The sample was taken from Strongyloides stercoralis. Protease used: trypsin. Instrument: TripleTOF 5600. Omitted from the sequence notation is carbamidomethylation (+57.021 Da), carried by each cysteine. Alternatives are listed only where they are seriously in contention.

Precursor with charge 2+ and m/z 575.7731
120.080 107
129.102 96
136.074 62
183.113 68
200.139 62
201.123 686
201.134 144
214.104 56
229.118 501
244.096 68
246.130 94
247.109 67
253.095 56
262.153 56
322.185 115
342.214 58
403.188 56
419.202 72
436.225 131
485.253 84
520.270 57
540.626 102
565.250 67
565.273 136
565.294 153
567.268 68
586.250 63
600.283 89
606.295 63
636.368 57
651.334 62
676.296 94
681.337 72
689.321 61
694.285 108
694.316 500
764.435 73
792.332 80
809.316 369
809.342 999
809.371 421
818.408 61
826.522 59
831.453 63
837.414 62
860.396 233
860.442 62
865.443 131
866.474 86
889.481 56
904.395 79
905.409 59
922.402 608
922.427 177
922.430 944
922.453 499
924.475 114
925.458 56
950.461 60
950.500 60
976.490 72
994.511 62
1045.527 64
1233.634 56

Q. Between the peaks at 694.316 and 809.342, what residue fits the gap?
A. It works out to 115.026, which fits aspartate (D) (residue mass 115.027).

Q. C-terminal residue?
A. It is arginine (R).

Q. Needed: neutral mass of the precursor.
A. The value is 1149.532 Da, the product of (m/z − 1.00728) and 2.

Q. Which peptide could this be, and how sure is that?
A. DIIDEENFR
Chance of being right: 99%

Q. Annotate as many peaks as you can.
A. immonium F 120.080 | a(2) 201.123 | b(2) 229.118 | y(2) 322.185 | y(3)-NH3 419.202 | y(4) 565.273 | y(5) 694.316 | y(6) 809.342 | y(7) 922.427

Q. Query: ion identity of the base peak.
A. The signal at m/z 809.342 is annotated y(6): the last 6 residues (DEENFR), charge 1+.

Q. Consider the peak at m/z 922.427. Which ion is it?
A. m/z 922.427, ion y(7), the last 7 residues (IDEENFR), charge 1+.